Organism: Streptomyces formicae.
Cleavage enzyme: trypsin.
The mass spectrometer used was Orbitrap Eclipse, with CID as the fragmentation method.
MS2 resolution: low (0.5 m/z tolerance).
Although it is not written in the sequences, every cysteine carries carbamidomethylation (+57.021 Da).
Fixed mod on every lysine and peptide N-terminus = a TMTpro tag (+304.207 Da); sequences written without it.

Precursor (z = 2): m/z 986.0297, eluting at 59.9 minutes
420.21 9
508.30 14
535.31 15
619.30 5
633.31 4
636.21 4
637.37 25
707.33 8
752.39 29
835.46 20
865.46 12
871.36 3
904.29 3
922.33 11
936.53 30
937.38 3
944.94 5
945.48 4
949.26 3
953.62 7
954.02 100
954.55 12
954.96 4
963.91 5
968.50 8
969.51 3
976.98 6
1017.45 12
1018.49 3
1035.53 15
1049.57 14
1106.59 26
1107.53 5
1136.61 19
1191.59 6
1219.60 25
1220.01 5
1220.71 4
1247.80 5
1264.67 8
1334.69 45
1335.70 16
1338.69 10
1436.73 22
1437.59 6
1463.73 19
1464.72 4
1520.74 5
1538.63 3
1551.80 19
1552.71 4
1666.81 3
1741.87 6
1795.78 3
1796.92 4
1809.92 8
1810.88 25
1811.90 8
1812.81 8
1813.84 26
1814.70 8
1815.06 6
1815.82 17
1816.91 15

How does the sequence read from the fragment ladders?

Precursor at m/z 986.0297 and 2+, hence neutral mass 1970.045 Da.

Starting from water plus a proton (19.018), the y series reads from the C-terminus:
y2 508.30: +489.28 = a gap consistent with G + K(+304.21)
y3 637.37: +129.07 = E
y4 752.39: +115.02 = D
y5 865.46: +113.07 = L/I
y6 936.53: +71.07 = A
y7 1049.57: +113.04 = L/I
y8 1136.61: +87.04 = S
y9 1264.67: +128.06 = Q
y10 1335.70: +71.03 = A
y11 1436.73: +101.03 = T
y12 1551.80: +115.07 = D
Subtracting the last y ion from MH+: 419.25 = D with the terminal +304.21

The b series goes from the N-terminus, and its starting value is a proton (1.007):
b1 420.21: +419.20 = D with the terminal +304.21
b2 535.31: +115.10 = D
b3 636.21: +100.90 = T
b4 707.33: +71.12 = A
b5 835.46: +128.13 = Q
b6 922.33: +86.87 = S
b7 1035.53: +113.20 = L/I
b8 1106.59: +71.06 = A
b9 1219.60: +113.01 = L/I
b10 1334.69: +115.09 = D
b11 1463.73: +129.04 = E
b12 1520.74: +57.01 = G
(MH+ - H2O) less the final b ion: 432.30 = K(+304.21)

Matched to DDTAQSLAIDEGK, 1970.045 Da calc. The masses do not tell L from I, so that choice is not read from the ladders.

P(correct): 99%
Peaks accounted for: 420.21 (b1), 508.30 (y2), 535.31 (b2), 636.21 (b3), 637.37 (y3), 707.33 (b4), 752.39 (y4), 835.46 (b5), 865.46 (y5), 904.29 (b6-H2O), 922.33 (b6), 936.53 (y6), 937.38 (y6 13C), 976.98 (p-H2O^2), 1017.45 (b7-H2O), 1035.53 (b7), 1049.57 (y7), 1106.59 (b8), 1107.53 (b8 13C), 1136.61 (y8), 1191.59 (a9), 1219.60 (b9), 1247.80 (y9-NH3), 1264.67 (y9), 1334.69 (b10), 1335.70 (y10), 1436.73 (y11), 1437.59 (y11 13C), 1463.73 (b11), 1464.72 (b11 13C), 1520.74 (b12), 1551.80 (y12), 1552.71 (y12 13C)